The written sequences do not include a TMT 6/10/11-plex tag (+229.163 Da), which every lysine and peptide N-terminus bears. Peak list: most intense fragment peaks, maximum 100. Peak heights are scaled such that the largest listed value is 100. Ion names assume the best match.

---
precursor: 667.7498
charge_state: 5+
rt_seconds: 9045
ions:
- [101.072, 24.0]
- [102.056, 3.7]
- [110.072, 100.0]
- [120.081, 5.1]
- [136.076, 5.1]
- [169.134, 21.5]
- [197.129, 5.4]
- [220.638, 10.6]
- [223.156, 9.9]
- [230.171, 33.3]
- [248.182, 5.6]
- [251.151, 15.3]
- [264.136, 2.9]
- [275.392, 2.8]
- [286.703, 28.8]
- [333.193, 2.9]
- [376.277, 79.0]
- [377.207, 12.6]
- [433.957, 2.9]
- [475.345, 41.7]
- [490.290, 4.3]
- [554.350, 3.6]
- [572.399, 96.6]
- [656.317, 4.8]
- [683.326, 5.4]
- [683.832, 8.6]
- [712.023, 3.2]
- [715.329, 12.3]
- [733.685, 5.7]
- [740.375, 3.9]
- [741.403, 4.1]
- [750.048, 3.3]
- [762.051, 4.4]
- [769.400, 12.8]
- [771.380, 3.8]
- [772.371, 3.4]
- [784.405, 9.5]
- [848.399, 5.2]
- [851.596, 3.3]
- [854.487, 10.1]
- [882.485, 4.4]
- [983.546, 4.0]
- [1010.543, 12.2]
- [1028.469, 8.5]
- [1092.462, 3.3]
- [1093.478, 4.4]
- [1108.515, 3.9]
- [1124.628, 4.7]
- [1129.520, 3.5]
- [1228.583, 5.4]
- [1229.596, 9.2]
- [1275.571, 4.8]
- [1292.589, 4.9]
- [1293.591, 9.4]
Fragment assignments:
y1+: 376.277
y2+: 475.345
y3+: 572.399
y3++: 286.703
b1+: 377.207
b2+: 490.290
b5+: 848.399
b9+: 1292.589
b10++: 715.329
b3-CH4SO+: 554.350
b5-CH4SO+: 784.405
b7-CH4SO+: 1028.469
b8-CH4SO+: 1129.520
b9-NH3+: 1275.571
PV-CO internal: 169.134
PV internal: 197.129
HL-CO internal: 223.156
HL internal: 251.151
imm(Q): 101.072
imm(E): 102.056
imm(H): 110.072
imm(F): 120.081
whole tag: 230.171
Top candidate: M[Oxidation]LQDDEDTVHLPFERGS[Phospho]LLQIPVK (90%)
PTMs: oxidation on M1 and phosphorylation on S17
Chemical formula: C139[13C]8H239N34[15N]2O47PS
Theoretical neutral mass: 3333.7086 Da
Share of listed intensity explained: 76%
Source protein: Sodium bicarbonate cotransporter 3 (Slc4a7, Q8BTY2)
Taxon: Mus musculus
Precursor neutral mass: 3333.713 Da
Stretches of unproven order: Q3-D5, E6-V9, L11-I21

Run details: Organism: Mus musculus. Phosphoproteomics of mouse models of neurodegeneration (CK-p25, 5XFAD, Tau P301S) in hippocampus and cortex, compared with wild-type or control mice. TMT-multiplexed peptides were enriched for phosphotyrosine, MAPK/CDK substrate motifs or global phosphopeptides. Sample details: method: TMT labelled, phosphopeptide enrichment, LC-MS/MS. Protease for the digest: trypsin. Frag. method: HCD.